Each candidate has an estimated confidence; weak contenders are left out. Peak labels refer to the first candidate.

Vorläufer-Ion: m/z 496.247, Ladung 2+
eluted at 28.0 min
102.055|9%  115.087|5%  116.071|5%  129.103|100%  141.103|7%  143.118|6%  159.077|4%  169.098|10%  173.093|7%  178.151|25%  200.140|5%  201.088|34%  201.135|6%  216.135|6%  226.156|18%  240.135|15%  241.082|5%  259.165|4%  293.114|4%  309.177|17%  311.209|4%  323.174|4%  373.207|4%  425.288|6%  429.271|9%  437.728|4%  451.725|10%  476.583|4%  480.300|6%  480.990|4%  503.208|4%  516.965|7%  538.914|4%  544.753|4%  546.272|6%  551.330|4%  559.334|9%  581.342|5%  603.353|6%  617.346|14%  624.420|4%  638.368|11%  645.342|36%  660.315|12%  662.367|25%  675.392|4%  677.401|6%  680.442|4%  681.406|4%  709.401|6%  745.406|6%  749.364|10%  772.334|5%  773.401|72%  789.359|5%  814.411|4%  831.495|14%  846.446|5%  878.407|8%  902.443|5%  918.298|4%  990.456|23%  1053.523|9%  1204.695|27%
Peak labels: [(749.364, "y6"), (878.407, "y7 +E"), (546.272, "b4"), (645.342, "b5 +V"), (323.174, "b5^2"), (773.401, "b6 +Q"), (902.443, "b7 +E"), (451.725, "b7^2"), (201.088, "y2-18"), (814.411, "y7-64"), (581.342, "b5-64"), (709.401, "b6-64"), (617.346, "a5"), (745.406, "a6"), (102.055, "Imm-E")]
Peptide: IERM(ox)VQEA [near certain]
Chemical formula: C40H70N12O15S | Theoretical neutral mass: 990.4804 Da | Explained intensity: 32% | Cleavages seen: 6 of 7 | Order taken from the database: R3-M4

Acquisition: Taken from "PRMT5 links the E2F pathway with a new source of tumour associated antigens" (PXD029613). The sample under study is from Homo sapiens. Immunopeptidomics of HLA class I peptides from HCT116 colon cancer cells treated with the PRMT5 inhibitor T1-44 or DMSO vehicle. The aim is to find retained-intron-derived peptides presented on MHC class I after PRMT5 inhibition. Protease digestion: not performed. Source instrument: Orbitrap Fusion Lumos.